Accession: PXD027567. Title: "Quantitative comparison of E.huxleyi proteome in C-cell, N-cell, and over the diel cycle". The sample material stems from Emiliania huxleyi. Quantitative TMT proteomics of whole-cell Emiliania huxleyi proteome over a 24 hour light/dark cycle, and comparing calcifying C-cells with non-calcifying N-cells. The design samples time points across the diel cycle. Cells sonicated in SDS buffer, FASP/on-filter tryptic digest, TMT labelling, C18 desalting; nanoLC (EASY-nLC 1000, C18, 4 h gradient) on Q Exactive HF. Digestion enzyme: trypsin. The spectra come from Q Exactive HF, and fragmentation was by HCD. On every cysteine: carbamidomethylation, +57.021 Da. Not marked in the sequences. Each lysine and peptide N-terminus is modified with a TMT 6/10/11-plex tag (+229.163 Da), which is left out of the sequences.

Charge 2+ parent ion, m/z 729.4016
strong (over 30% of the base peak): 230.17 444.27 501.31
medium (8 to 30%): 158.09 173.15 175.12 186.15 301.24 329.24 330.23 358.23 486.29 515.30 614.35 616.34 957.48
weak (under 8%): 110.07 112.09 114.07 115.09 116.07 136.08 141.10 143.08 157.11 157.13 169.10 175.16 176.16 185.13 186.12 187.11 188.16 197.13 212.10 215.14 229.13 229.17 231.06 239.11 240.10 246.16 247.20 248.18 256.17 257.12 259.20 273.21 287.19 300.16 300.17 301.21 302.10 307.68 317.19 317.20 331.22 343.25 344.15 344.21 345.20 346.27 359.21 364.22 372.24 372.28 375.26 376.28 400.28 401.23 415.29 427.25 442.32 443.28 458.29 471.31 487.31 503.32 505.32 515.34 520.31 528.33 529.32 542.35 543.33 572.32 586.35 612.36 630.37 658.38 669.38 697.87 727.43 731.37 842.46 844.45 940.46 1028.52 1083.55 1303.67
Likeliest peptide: QQQIDDAIAAR, very strong
Modifications: only the fixed ones
Elemental formula: C58[13C]4H105N18[15N]O21
Precursor mass error: +3.4 ppm
Intensity explained: 46%
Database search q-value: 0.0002
Fragment matches: 230.17 is tag ion | 501.31 is y5 | 175.12 is y1 | 358.23 is b1 | 158.09 is y1-NH3 | 616.34 is y6 | 957.48 is b6 | 614.35 is b3 | 330.23 is a1 | 486.29 is b2 | 300.17 is y3-NH3 | 229.13 is y2-NH3 | 1028.52 is b7 | 842.46 is b5 | 112.09 is imm(R-NH3) | 246.16 is y2 | 256.17 is internal AIA | 344.15 is internal IDD | 317.19 is y3 | 157.11 is y1-H2O | 727.43 is b4 | 458.29 is a2 | 586.35 is a3 | 302.10 is internal DDA | 940.46 is b6-NH3 | 1083.55 is y10-NH3 | 300.16 is internal DAI | 844.45 is y8 | 731.37 is y7